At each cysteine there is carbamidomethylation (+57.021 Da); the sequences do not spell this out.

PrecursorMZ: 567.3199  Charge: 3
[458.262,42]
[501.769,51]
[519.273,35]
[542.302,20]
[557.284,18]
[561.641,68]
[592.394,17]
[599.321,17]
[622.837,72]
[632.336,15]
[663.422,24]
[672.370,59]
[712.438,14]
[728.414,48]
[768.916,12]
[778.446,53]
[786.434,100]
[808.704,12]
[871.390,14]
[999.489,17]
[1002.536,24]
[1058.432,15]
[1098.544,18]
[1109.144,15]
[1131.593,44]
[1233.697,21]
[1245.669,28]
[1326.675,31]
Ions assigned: y6 at 663.422, y7 +D at 778.446, y8 2+ +H at 458.262, y9 +S at 1002.536, y9 2+ at 501.769, y10 +E at 1131.593, y11 2+ +I at 622.837, y12 2+ +V at 672.370, y14 2+ +DL at 786.434, b9 2+ at 519.273, b12 +AAF at 1326.675, y10-H2O 2+ at 557.284, b14-NH3 2+ at 768.916, p-NH3 3+ at 561.641
First choice: KDLVIESHDAAFKVK
Chance of being right: 99%
Chemical formula: C77H126N20O23
Mass error: +4.3 ppm
Cleavages seen: 9 of 14
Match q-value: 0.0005
Measured neutral mass: 1698.938 Da
Order not shown by the fragments: D2-L3, A10-F12, K13-K15

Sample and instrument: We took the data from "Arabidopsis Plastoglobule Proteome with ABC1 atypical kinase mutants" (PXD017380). The sample was taken from Arabidopsis thaliana. The enzyme used for digestion was trypsin. Note that the instrument was Q Exactive.